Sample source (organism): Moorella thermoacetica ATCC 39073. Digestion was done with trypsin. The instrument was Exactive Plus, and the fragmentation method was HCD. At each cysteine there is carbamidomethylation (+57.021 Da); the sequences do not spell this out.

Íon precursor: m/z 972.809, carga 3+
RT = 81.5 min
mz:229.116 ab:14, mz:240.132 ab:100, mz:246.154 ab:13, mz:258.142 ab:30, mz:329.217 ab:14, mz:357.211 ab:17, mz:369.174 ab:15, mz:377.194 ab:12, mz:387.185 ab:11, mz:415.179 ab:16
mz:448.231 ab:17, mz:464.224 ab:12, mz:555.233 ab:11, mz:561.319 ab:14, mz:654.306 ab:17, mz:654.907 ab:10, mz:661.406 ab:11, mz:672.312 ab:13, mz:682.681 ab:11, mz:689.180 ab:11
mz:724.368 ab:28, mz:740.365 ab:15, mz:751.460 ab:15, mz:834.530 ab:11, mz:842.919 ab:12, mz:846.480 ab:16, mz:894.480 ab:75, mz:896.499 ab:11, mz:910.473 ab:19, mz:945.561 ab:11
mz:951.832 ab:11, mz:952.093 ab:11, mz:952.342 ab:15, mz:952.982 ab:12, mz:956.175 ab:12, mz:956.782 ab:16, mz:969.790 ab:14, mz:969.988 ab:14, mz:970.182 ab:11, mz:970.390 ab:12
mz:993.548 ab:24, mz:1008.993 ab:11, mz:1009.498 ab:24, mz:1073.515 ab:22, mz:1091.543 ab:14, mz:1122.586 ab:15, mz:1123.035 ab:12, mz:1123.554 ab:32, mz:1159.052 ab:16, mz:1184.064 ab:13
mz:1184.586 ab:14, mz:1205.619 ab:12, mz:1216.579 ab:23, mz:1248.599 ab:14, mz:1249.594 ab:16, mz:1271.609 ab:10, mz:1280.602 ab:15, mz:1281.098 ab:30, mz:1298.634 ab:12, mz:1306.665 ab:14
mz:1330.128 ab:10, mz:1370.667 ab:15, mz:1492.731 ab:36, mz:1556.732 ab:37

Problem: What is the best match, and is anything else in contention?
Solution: GTVVEDAVEANFKGETM[Oxidation]EVGLYLAMAR (confidence 0.99)

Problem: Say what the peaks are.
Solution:
229.116: int VE
240.132: b3-H2O
246.154: y2
258.142: b3
329.217: a4
357.211: b4
377.194: y3
415.179: int VEDA
448.231: y4
561.319: y5
654.306: b7-H2O
672.312: b7
724.368: y6
842.919: y15++
894.480: y8
993.548: y9
1008.993: y18++
1009.498: y18++ M+1
1073.515: y19++
1122.586: y10
1123.035: y20++
1205.619: y11-CH4SO
1248.599: y23-CH4SO++
1271.609: y23-H2O++
1280.602: y23++
1281.098: y23++ M+1
1306.665: y12-CH4SO
1330.128: y24++
1370.667: y12
1492.731: y14-CH4SO
1556.732: y14

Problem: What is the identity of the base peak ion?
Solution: Ion: b3-H2O. m/z: 240.132. Corresponds to the first 3 residues (GTV), charge 1+ after loss of water.

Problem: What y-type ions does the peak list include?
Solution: y2, y3, y4, y5, y6, y8, y9, y10, y12, y14, y15, y18, y19, y20, y23 and y24.

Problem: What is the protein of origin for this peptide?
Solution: Rubrerythrin (Moth_1879, Q2RHB0), residues 15 to 41; the same sequence is also encoded elsewhere (other genes: 1).

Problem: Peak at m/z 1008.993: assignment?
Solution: m/z 1008.993: y18++, the last 18 residues (ANFKGETMEVGLYLAMAR), charge 2+.